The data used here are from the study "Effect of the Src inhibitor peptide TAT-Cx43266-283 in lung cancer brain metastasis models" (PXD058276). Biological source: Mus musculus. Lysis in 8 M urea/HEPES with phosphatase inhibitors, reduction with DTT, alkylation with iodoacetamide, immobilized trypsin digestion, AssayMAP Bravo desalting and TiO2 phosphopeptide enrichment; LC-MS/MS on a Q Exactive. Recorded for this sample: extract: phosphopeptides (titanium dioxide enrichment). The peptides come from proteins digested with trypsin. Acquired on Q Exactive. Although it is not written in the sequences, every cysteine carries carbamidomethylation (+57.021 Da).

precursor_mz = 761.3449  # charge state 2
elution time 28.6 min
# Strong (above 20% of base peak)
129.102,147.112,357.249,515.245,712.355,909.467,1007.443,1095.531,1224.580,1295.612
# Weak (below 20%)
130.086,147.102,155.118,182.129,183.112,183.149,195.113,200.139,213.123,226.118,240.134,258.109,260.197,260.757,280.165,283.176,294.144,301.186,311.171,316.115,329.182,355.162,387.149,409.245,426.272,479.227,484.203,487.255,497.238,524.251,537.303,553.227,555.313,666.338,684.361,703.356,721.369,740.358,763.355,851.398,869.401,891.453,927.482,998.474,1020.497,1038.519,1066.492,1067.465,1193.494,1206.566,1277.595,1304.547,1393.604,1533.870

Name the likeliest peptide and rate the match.
KAEGEPQEES[+79.9663]PLK (prob. 99%)

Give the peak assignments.
129.102,y1-H2O
909.467,y8-H3PO4
712.355,precursor-H3PO4++
515.245,b5
357.249,y3
1295.612,y12-H3PO4
147.112,y1
1007.443,y8
1095.531,y10-H3PO4
1224.580,y11-H3PO4
555.313,y5-H3PO4
200.139,b2
311.171,b3-H2O
1067.465,b10-H3PO4
130.086,y1-NH3
329.182,b3
426.272,y4-H3PO4
226.118,int PQ
497.238,b5-H2O
183.112,b2-NH3
869.401,b8
355.162,int EPQ
1277.595,b12-H3PO4
387.149,int QEE
1193.494,y10
684.361,y6-H3PO4
1304.547,y11-H2O
487.255,a5
316.115,int EGE
182.129,b2-H2O
524.251,y4
258.109,int QE
851.398,b8-H2O
260.197,y2
740.358,b7
1038.519,y9-H3PO4
484.203,int EPQE
301.186,a3

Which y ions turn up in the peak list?
y1, y2, y3, y4, y8 and y10.